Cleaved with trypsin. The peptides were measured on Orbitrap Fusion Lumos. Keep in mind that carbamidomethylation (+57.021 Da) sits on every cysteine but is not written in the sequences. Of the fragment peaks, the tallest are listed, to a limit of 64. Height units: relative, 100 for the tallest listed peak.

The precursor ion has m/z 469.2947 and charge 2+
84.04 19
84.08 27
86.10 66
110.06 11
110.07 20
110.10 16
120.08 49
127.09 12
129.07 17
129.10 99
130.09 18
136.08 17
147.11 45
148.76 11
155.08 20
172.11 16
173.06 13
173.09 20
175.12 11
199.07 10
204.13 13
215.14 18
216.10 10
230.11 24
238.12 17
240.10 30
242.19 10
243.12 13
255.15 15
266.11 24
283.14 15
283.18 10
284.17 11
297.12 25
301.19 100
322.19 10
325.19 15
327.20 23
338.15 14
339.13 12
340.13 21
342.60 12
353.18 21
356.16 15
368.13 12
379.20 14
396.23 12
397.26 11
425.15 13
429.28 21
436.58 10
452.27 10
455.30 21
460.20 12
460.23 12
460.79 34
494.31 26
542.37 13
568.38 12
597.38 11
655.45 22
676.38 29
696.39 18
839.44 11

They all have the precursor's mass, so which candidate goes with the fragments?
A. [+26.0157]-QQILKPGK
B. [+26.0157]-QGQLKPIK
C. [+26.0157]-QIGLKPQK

Choice A, [+26.0157]-QQILKPGK. Count the b and y ions that match: 9 for A, 2 for B and 3 for C.

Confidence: very likely
Assigned peaks: 147.11 -> y1 +K | 204.13 -> y2 +G | 301.19 -> y3 +P | 429.28 -> y4 +K | 542.37 -> y5 +L | 655.45 -> y6 +I | 155.08 -> b1 +[+26.0157]-Q | 283.14 -> b2 +Q | 396.23 -> b3 +I | 129.10 -> y1-H2O | 130.09 -> y1-NH3 | 283.18 -> y3-H2O | 266.11 -> b2-NH3 | 379.20 -> b3-NH3 | 127.09 -> a1 | 255.15 -> a2 | 460.79 -> parent-NH3++ | 84.04 -> imm(Q-NH3) | 84.08 -> imm(K-NH3) | 86.10 -> imm(L/I)